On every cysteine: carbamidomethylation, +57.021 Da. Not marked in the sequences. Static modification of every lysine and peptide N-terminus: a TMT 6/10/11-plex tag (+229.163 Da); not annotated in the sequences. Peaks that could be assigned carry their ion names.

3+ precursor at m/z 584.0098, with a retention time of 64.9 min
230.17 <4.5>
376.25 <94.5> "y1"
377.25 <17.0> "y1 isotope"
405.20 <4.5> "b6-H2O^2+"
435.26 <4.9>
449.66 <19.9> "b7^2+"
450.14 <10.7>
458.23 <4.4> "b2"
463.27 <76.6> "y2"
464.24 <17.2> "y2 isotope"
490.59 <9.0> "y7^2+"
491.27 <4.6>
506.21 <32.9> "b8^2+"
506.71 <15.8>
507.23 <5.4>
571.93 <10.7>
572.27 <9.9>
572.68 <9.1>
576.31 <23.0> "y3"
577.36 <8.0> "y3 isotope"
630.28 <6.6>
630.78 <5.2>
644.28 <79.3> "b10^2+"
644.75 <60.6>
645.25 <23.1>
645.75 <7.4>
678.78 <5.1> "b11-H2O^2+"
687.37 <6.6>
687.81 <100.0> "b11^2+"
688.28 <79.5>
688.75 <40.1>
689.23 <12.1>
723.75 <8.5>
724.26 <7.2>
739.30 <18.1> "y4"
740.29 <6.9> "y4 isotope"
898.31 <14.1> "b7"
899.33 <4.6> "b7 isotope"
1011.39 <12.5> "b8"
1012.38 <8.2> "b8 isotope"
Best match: LDPQSGALYISK
Reliability: high, 99%
Runners-up: none
Modified residues: only the fixed ones
Calculated mass: 1749.0078 Da
Precursor error: -0.1 ppm
Share of listed intensity explained: 63%
From protein: CD48 antigen (CD48, P09326)
Species: Homo sapiens
Stretches of unproven order: L1-D2, P3-S5, G6-A7

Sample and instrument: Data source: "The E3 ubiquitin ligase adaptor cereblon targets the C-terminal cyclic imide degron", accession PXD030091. Species listed for the study: Homo sapiens and Bos taurus. The sample: strain: MM.1S; material: cells. The peptides result from digestion with trypsin. For these measurements the instrument was Orbitrap Fusion Lumos and fragmentation was done by CID. Expect fragment mass errors of up to 0.5 m/z.